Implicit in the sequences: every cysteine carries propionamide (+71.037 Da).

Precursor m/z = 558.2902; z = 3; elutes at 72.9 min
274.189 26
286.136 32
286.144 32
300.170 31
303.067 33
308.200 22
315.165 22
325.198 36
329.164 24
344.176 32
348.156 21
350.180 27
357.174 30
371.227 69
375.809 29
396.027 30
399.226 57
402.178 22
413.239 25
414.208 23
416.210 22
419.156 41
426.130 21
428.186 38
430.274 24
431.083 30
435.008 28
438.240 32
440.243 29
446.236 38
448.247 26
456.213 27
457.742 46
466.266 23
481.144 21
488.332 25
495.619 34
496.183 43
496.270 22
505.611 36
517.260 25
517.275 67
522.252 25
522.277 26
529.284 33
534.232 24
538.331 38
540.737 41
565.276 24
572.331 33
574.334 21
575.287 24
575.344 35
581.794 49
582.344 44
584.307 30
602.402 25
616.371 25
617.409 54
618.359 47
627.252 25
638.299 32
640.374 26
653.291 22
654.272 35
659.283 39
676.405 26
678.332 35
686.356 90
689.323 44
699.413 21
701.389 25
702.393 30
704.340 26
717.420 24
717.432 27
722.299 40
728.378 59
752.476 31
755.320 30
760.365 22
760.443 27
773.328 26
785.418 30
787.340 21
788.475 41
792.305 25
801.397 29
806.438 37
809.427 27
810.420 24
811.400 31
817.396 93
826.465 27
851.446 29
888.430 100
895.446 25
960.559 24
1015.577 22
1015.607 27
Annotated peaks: y5 (446.24), y6 (517.28), y8 (760.37), y9 (817.40), y10 (888.43), b3 (286.14), b4 (399.23), b6 (686.36), b7 (785.42), y3-NH3 (315.17), a4 (371.23)
Match: VDAILCVAGGWAGGNAK (secure)
Modified residues: only the fixed ones
Calculated monoisotopic mass: 1671.8403 Da
Bond coverage: 8 of 16
From protein: Dihydropteridine reductase (QDPR, P09417)
Species: Homo sapiens
Observed mass: 1671.849 Da

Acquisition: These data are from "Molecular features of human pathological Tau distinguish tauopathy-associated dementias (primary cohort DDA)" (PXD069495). Sample organism: Homo sapiens. Experimental condition: material: cerebral cortex; clinical group: Alzheimer disease; extract: sarkosyl-insoluble fraction. The digesting enzyme was trypsin. Spectra from timsTOF Pro.